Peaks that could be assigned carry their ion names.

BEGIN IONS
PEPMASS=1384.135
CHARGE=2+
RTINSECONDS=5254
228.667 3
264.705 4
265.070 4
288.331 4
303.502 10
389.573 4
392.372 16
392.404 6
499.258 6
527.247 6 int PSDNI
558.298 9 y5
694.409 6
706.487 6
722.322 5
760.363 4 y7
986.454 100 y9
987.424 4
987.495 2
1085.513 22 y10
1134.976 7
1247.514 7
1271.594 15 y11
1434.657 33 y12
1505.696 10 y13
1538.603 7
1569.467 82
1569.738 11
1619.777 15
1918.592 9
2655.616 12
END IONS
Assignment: DFSWSPSDNILAYWVPESDNTPAR
Estimated confidence: good, 90%
Backbone bonds with an ion: 7 of 23

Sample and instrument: The sample material stems from Schistosoma mansoni. The peptides come from proteins digested with trypsin.